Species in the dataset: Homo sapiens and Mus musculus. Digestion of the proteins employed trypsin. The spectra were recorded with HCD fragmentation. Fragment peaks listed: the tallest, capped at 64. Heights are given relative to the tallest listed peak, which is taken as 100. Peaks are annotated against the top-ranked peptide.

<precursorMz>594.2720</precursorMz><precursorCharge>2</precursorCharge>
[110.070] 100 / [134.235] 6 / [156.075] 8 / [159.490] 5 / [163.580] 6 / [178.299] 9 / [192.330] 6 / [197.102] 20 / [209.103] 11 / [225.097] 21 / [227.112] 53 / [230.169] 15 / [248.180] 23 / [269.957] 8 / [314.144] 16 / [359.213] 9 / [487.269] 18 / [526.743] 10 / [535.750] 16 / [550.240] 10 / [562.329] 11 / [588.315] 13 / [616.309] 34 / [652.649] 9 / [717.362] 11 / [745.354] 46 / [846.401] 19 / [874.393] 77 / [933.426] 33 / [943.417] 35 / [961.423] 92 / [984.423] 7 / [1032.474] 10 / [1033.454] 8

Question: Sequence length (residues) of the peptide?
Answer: It has 8 residues.

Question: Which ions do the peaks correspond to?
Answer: Imm-H = 110.07; b6 = 961.42; b5 = 874.39; y2 = 227.11; b4 = 745.35; b6-18 = 943.42; b3 = 616.31; a6 = 933.43; int. SH = 225.10; int. SH-28 = 197.10; a5 = 846.40; b2 = 487.27; y3 = 314.14; whole tag = 230.17; a3 = 588.32; y2-18 = 209.10; a4 = 717.36; b1 = 359.21

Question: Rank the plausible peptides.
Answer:
#1 (+229.16)-EQEEESHA, probability 0.99